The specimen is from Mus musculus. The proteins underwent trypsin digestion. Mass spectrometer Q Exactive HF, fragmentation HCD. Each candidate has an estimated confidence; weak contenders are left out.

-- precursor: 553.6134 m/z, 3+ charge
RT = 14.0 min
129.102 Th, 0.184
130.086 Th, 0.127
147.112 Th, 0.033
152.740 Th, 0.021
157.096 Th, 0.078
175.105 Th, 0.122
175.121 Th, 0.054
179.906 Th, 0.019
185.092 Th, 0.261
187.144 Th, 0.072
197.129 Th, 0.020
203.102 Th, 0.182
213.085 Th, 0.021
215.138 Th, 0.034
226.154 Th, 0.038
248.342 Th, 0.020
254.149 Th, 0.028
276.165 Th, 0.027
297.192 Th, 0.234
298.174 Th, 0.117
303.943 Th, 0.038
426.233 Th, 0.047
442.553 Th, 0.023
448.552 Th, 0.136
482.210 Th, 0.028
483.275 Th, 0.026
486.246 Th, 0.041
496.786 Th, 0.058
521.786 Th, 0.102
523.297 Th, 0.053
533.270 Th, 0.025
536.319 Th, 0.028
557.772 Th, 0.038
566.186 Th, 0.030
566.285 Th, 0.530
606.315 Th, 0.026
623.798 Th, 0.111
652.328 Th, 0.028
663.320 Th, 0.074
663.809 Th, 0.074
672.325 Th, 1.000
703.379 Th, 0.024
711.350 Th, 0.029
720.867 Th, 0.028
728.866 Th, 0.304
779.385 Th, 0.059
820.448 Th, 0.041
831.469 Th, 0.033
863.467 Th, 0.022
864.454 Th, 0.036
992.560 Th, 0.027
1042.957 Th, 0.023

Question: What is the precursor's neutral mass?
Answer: Neutral mass: 1657.818 Da; formula: (m/z − 1.00728) × 3.

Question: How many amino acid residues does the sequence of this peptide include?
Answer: It contains 14 residues.

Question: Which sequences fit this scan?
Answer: TTLPDGHREEGKYR
Confidence: 0.99

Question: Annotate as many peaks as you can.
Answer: 672.33 [y11++] | 566.29 [y9++] | 728.87 [y12++] | 185.09 [b2-H2O] | 203.10 [b2] | 448.55 [y11+++] | 175.11 [a2] | 298.17 [b3-H2O] | 623.80 [y10++] | 663.32 [y11-H2O++] | 663.81 [y11-NH3++] | 187.14 [int TL-CO] | 779.39 [y13++] | 175.12 [y1] | 523.30 [y4] | 486.25 [y12+++] | 557.77 [y9-NH3++] | 215.14 [int TL] | 213.09 [int PD] | 197.13 [int TL-H2O]